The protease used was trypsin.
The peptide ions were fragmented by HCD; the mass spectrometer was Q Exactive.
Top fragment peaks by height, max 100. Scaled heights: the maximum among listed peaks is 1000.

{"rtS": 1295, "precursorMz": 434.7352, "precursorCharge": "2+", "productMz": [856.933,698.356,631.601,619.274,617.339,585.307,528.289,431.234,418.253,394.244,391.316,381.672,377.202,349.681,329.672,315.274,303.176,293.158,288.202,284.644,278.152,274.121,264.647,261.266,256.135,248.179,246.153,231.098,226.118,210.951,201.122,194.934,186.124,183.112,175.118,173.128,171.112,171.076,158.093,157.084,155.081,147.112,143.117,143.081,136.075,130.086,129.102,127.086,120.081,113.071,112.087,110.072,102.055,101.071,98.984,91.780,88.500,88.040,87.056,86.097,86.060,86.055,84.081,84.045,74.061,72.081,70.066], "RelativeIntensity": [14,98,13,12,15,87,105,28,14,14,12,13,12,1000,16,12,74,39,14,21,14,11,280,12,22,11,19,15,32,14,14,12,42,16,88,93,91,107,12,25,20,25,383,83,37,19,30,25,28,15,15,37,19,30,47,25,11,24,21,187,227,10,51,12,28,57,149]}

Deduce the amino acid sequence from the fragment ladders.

Neutral mass 867.456 Da (precursor m/z 434.7352, 2+).

y series, read from the C-terminus, starting from water plus a proton (19.018):
y1 175.118: +156.100 = R
y2 246.153: +71.035 = A
y3 303.176: +57.023 = G
y4 431.234: +128.058 = Q
y5 528.289: +97.055 = P
y6 585.307: +57.018 = G
y7 698.356: +113.049 = P(+15.99)
Whole peptide (MH+) minus the last y ion: 170.11 = possibly A + V, or G + L/I

So far the sequence reads (170.11 Da)P[+15.9949]GPQGAR, with masses in place of the unread parts.

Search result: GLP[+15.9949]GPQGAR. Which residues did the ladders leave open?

GL accounts for the 170.11 gap (calc. 170.106).
The peptide's calculated mass is 867.456 Da.

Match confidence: strong
Marked peaks: 349.681 -> y7++, 143.117 -> a2, 264.647 -> y5++, 86.097 -> immonium L/I, 70.066 -> immonium P, 171.076 -> int P[+15.9949]G, 528.289 -> y5, 698.356 -> y7, 171.112 -> b2, 175.118 -> y1, 585.307 -> y6, 143.081 -> int P[+15.9949]G-CO, 303.176 -> y3, 293.158 -> y6++, 226.118 -> int PQ, 101.071 -> immonium Q, 431.234 -> y4, 127.086 -> int GP-CO, 256.135 -> y5-NH3++, 284.644 -> y6-NH3++, 155.081 -> int GP, 246.153 -> y2, 112.087 -> immonium R-NH3, 84.045 -> immonium Q-NH3, 158.093 -> y1-NH3